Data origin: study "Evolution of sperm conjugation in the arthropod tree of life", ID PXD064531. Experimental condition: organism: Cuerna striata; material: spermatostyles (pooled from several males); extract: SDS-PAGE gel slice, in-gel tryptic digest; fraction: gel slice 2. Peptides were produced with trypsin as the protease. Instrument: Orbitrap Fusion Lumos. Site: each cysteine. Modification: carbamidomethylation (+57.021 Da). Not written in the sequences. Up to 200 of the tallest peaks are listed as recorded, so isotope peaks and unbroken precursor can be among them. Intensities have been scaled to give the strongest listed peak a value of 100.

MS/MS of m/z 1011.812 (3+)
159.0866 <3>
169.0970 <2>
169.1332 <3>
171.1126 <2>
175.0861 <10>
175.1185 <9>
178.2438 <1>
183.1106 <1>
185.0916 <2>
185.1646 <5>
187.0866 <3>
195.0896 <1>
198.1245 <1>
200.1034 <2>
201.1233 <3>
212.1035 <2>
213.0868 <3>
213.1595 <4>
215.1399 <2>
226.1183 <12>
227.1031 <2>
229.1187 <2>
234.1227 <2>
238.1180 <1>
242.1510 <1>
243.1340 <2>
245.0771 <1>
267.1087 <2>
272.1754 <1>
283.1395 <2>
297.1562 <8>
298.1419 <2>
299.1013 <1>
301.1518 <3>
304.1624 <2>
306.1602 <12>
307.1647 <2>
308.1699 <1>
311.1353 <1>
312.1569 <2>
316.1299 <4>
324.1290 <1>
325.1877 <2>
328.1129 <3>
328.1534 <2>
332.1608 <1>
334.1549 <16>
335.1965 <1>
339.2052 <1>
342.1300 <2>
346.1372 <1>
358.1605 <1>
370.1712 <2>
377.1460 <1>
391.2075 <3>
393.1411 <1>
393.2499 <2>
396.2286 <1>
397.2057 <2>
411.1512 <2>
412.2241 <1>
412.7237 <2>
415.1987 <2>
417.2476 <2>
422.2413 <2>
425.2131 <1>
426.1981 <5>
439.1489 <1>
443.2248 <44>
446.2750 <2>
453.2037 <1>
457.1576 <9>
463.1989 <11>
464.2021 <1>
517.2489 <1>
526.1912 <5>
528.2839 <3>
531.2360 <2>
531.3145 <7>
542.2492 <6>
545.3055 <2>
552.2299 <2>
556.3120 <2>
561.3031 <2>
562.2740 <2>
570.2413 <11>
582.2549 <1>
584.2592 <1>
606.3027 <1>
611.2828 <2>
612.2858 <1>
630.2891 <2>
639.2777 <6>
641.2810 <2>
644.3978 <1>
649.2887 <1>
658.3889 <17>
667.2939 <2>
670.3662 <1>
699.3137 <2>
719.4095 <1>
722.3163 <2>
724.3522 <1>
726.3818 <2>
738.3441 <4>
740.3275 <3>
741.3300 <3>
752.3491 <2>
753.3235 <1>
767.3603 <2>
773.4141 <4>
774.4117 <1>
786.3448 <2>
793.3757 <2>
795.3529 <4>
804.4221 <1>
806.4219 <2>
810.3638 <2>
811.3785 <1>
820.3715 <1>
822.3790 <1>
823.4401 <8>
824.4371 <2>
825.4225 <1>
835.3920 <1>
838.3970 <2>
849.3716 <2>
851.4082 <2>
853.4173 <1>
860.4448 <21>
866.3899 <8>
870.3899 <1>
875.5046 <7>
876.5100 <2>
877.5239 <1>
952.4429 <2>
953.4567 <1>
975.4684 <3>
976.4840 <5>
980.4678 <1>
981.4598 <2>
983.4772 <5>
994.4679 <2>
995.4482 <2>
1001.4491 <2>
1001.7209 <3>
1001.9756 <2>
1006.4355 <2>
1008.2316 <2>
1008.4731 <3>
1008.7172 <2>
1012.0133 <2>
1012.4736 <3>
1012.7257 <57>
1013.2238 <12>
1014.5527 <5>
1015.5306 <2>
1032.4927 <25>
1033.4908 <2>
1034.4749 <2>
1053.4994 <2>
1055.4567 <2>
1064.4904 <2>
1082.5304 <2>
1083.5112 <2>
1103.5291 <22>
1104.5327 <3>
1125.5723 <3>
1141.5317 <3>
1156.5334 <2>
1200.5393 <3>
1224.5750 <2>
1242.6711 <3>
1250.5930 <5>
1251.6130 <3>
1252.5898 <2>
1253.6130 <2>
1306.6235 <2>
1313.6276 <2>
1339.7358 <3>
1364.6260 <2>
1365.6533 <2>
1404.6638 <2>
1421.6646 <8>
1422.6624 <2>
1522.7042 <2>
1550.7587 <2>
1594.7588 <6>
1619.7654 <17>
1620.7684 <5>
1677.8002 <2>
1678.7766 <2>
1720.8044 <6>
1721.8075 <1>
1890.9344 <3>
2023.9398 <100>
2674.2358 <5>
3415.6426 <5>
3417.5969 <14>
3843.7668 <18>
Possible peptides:
1. FWEVISDEHGITPTGNFAGDSDLQLER (confidence 99%)
Mods: none | Calculated mass: 3032.4152 Da | Backbone bonds with an ion: 22 of 26 | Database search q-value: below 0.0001 | Measured neutral mass: 3032.414 Da | Order not fixed by the main ion series: F1-W2, I5-E8
Marked peaks: 1032.4927 y9 | 1103.5291 y10 | 860.4448 y7 | 1619.7654 y15 | 658.3889 y5 | 334.1549 b2 | 306.1602 a2 | 463.1989 b3 | 175.1185 y1 | 1421.6646 y13 | 1594.7588 b14-H2O | 1720.8044 y16 | 1620.7684 y15 iso1 | 1250.5930 y11 | 773.4141 y6 | 975.4684 y8 | 1890.9344 y18 | 1104.5327 y10 iso1 | 1200.5393 b10 | 528.2839 y4-NH3 | 562.2740 b4 | 1313.6276 b11 | 1033.4908 y9 iso1 | 370.1712 internal-PTGN | 1006.4355 b8 | 415.1987 internal-WEV | 304.1624 y2 | 1422.6624 y13 iso1 | 1522.7042 y14 | 1404.6638 y13-NH3 | 545.3055 y4 | 307.1647 a2 iso1 | 1365.6533 b25(2+) | 1364.6260 y12 | 417.2476 y3 | 464.2021 b3 iso1 | 1721.8075 y16 iso1 | 835.3920 b15(2+) | 324.1290 internal-EHG | 774.4117 y6 iso1 | 308.1699 internal-HGI